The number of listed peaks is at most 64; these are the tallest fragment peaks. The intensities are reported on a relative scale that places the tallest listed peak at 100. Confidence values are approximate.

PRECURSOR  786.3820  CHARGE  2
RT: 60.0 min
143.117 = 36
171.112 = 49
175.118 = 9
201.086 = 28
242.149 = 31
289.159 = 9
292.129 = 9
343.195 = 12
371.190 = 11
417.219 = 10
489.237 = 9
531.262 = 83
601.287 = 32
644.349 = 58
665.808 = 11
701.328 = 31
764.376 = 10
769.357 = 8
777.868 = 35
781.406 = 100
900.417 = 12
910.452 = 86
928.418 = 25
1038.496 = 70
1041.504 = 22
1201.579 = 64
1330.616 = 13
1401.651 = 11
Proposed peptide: GLAEYQEHINQNR
Confidence: 0.99
PTMs: none; Formula: C66H102N22O23; Theoretical neutral mass: 1570.7488 Da; Precursor error: +0.4 ppm; Matched intensity: 98%; Bonds covered: 11 of 12; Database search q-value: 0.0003; Stretches of unproven order: G1-L2
Labelled peaks:
143.117 = 36 a2
171.112 = 49 b2
175.118 = 9 y1
201.086 = 28 internal AE
242.149 = 31 b3
289.159 = 9 y2
292.129 = 9 internal YQ
343.195 = 12 a4
371.190 = 11 b4
417.219 = 10 y3
489.237 = 9 unknown
531.262 = 83 y4
601.287 = 32 y9^2+
644.349 = 58 y5
665.808 = 11 y10^2+
701.328 = 31 y11^2+
764.376 = 10 y6-NH3
769.357 = 8 unknown
777.868 = 35 p-NH3^2+
781.406 = 100 y6
900.417 = 12 a8
910.452 = 86 y7
928.418 = 25 b8
1038.496 = 70 y8
1041.504 = 22 b9
1201.579 = 64 y9
1330.616 = 13 y10
1401.651 = 11 y11

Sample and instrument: Species in the dataset: Leishmania tarentolae and Trypanosoma cruzi strain CL Brener. Protein cleavage by trypsin. Instrument = Q Exactive.